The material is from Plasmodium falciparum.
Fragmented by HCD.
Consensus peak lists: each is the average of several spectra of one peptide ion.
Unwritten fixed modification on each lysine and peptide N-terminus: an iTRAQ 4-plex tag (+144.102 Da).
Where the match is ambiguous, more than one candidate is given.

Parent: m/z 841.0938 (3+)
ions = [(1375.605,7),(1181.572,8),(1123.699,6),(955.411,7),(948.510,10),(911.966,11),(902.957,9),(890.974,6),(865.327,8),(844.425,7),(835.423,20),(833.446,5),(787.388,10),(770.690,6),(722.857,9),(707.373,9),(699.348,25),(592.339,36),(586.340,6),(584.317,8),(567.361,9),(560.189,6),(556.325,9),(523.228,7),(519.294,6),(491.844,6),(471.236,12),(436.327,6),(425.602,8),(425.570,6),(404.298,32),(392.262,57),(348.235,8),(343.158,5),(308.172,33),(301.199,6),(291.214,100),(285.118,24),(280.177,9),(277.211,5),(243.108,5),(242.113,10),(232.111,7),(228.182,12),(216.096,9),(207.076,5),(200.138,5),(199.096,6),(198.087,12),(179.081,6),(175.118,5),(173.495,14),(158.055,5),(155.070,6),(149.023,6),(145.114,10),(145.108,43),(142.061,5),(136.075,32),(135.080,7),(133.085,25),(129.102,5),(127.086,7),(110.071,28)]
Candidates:
1) YYLDEENKTEIQDAETK (almost certain, 99%)
Modified residues: only the fixed ones; Molecular formula: C102[13C]9H173N24[15N]3O39; Calculated monoisotopic mass: 2520.2597 Da
Peak assignments:
- imm Y, 136.075
- intact tag, 145.108
- a1, 280.177
- y1, 291.214
- b1, 308.172
- y2, 392.262
- b2, 471.236
- a3, 556.325
- b3, 584.317
- y4, 592.339
- b4, 699.348
- y5, 707.373
- b9++, 722.857
- b10++, 787.388
- y6, 835.423
- y13-H2O++, 902.957
- y13++, 911.966
- y7, 948.510